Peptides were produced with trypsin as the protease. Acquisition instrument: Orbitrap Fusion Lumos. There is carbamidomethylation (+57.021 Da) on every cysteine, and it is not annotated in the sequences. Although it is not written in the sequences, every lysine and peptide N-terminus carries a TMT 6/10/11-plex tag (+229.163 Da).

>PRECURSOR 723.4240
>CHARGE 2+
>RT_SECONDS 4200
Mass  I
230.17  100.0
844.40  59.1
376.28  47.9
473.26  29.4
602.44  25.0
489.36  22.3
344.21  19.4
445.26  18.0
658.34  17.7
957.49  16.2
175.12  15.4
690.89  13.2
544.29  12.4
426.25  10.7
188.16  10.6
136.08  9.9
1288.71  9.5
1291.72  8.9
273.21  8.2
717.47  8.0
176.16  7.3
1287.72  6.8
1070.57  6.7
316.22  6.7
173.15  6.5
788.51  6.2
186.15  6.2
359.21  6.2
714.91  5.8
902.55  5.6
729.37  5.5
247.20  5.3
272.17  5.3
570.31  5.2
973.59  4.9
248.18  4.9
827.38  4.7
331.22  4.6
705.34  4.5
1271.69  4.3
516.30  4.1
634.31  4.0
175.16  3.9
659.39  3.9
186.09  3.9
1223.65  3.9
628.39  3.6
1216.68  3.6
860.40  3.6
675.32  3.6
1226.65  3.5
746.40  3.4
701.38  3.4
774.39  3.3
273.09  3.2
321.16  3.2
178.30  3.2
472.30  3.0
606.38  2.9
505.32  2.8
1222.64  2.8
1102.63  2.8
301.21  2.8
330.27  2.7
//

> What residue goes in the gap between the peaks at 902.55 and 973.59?
Between the peaks lies a gap of 71.04, matching alanine (A), for which the residue mass is 71.04.

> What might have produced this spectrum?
{"NEANADILK": "confident, 99%"}

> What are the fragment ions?
internal AN 186.09
intact tag 230.17
a_1 316.22
b_1 344.21
y_1 376.28
a_2 445.26
b_2 473.26
y_2 489.36
a_3 516.30
b_3 544.29
y_3 602.44
b_4 658.34
a_5 701.38
precursor-NH3^2 714.91
y_4 717.47
b_5 729.37
y_5 788.51
b_6-NH3 827.38
b_6 844.40
y_6 902.55
b_7 957.49
y_7 973.59
b_8 1070.57
y_8 1102.63

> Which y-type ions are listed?
y1, y2, y3, y4, y5, y6, y7 and y8.

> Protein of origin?
RELT-like protein 1 (Rell1, Q8K2J7), residues 128 to 136.

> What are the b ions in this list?
b1, b2, b3, b4, b5, b6, b7 and b8.